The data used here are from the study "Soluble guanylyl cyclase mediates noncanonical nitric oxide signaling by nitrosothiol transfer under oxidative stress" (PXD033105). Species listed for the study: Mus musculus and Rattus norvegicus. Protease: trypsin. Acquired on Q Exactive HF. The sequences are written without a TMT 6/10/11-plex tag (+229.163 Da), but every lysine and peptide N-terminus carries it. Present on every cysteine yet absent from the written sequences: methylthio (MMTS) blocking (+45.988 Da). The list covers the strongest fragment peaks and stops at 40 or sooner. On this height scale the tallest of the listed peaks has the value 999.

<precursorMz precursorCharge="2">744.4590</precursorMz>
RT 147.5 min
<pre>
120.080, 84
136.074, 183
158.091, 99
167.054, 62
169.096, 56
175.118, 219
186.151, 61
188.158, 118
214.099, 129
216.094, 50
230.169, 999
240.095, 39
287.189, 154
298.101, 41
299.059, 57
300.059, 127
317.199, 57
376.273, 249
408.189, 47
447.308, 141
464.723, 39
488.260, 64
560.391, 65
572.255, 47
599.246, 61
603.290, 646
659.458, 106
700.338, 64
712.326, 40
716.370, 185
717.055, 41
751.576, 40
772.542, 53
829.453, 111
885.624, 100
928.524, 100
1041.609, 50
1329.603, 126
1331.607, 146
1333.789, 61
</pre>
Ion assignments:
| m/z | ion |
|---|---|
| 376.27 | y1 +K |
| 447.31 | y2 +A |
| 560.39 | y3 +L |
| 659.46 | y4 +V |
| 772.54 | y5 +I |
| 885.62 | y6 +I |
| 317.20 | b1 +S |
| 488.26 | b3 +GN |
| 603.29 | b4 +D |
| 716.37 | b5 +I |
| 829.45 | b6 +I |
| 928.52 | b7 +V |
| 1041.61 | b8 +L |
| 230.17 | whole tag |
Hits: {"SGNDIIVLAK": 0.99}
Mass error: -6.1 ppm | Explained intensity: 57% | Bond coverage: 8 of 9 | Termini: one end was not made by the enzyme | Residues the ladder does not order: G2-N3